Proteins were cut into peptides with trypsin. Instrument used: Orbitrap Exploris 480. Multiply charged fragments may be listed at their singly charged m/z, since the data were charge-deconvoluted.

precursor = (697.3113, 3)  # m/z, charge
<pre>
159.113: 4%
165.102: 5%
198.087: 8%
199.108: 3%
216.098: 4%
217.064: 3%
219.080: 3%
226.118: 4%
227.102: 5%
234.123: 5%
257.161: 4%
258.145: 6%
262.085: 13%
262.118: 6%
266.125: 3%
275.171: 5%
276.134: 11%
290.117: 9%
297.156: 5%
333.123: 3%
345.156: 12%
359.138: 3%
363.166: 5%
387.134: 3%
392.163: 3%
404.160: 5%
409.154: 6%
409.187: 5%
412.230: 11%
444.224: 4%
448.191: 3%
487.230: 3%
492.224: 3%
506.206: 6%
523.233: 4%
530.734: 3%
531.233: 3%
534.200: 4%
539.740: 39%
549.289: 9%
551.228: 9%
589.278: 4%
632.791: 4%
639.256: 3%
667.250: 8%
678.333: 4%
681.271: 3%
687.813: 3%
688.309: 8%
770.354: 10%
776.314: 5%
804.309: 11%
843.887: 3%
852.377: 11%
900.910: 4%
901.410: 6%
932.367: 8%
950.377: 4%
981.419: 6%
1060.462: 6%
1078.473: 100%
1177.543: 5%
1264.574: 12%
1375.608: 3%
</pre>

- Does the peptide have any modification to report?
  Yes. What should be reported: oxidation on M3 and propionamide on C12.

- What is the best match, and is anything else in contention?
  1. AAM[Oxidation]NFFQSVPEC[Propionamide]EHHQK - 90%

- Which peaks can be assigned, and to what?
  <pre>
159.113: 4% ?
165.102: 5% ?
198.087: 8% int. QS-H2O
199.108: 3% int. PE-CO
216.098: 4% int. QS
217.064: 3% ?
219.080: 3% int. AM[Oxidation]
226.118: 4% b3-CH4SO
227.102: 5% int. PE
234.123: 5% int. NF-CO
257.161: 4% y2-H2O
258.145: 6% y2-NH3
262.085: 13% int. M[Oxidation]N
262.118: 6% int. NF
266.125: 3% int. HQ
275.171: 5% y2
276.134: 11% int. FQ
290.117: 9% b3
297.156: 5% ?
333.123: 3% int. AM[Oxidation]N
345.156: 12% int. FQS-H2O
359.138: 3% ?
363.166: 5% int. FQS
387.134: 3% b4-NH3
392.163: 3% ?
404.160: 5% b4
409.154: 6% int. M[Oxidation]NF
409.187: 5% int. NFF
412.230: 11% y3
444.224: 4% ?
448.191: 3% ?
487.230: 3% b5-CH4SO
492.224: 3% ?
506.206: 6% ?
523.233: 4% a5
530.734: 3% y8-H2O(2+)
531.233: 3% y8-H2O(2+) M+1
534.200: 4% b5-NH3
539.740: 39% y8(2+)
549.289: 9% y4
551.228: 9% b5
589.278: 4% y9(2+)
632.791: 4% y10(2+)
639.256: 3% ?
667.250: 8% int. PEC[Propionamide]EH
678.333: 4% y5
681.271: 3% b6-NH3
687.813: 3% y11-H2O(2+)
688.309: 8% y11-NH3(2+)
770.354: 10% y12(2+)
776.314: 5% ?
804.309: 11% int. PEC[Propionamide]EHH
843.887: 3% y13(2+)
852.377: 11% y6
900.910: 4% y14(2+)
901.410: 6% y14(2+) M+1
932.367: 8% ?
950.377: 4% ?
981.419: 6% y7
1060.462: 6% y8-H2O
1078.473: 100% y8
1177.543: 5% y9
1264.574: 12% y10
1375.608: 3% y11-NH3
</pre>

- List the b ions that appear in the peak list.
  b3, b4 and b5.

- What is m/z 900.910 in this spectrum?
  It is y14(2+) at m/z 900.910: the last 14 residues (NFFQSVPECEHHQK), charge 2+.

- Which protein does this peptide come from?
  Serine-protein kinase ATM (ATM, Q13315), residues 622 to 638.

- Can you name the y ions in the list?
  y2, y3, y4, y5, y6, y7, y8, y9, y10, y12, y13 and y14.